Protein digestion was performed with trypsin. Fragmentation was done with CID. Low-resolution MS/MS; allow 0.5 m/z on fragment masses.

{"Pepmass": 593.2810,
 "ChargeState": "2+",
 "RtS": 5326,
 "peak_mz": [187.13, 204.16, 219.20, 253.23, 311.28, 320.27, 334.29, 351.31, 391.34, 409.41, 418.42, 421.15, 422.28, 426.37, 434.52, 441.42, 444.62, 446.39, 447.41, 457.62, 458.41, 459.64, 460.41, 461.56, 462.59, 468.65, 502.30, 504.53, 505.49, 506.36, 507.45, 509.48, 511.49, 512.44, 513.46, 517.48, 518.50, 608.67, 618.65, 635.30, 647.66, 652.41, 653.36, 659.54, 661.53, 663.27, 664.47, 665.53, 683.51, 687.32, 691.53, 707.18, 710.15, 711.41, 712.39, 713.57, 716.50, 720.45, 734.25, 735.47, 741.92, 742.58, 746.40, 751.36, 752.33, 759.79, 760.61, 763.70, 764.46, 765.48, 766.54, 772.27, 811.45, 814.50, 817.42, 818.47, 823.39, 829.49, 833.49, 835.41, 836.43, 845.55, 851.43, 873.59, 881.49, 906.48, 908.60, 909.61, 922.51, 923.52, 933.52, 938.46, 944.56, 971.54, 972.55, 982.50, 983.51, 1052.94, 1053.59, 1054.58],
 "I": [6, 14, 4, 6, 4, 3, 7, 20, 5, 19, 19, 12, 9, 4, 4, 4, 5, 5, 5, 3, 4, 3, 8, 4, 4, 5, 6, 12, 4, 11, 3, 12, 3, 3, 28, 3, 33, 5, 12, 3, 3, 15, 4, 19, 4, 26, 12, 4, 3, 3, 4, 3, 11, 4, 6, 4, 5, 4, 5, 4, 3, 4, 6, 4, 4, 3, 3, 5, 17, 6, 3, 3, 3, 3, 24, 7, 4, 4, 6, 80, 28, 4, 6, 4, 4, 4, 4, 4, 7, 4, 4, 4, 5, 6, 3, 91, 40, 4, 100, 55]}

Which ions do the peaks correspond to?
y2 +AN	204.16
y3 +F	351.31
y4 +A	422.28
y6 +ET	652.41
y8 +AI	836.43
y9 +P	933.52
b2 +DH	253.23
b4 +PA	421.15
b6 +IE	663.27
b7 +T	764.46
b8 +A	835.41
b8²⁺	418.42
b9 +F	982.50
b10 +A	1053.59
y2-NH3	187.13
b7-H2O	746.40
b8-H2O	817.42
b10-H2O²⁺	518.50
a5 or y5-NH3	506.36
y6 M+1	653.36
b9 M+1	983.51
b10 M+1	1054.58

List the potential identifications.
DHPAIETAFAN (prob. 99%)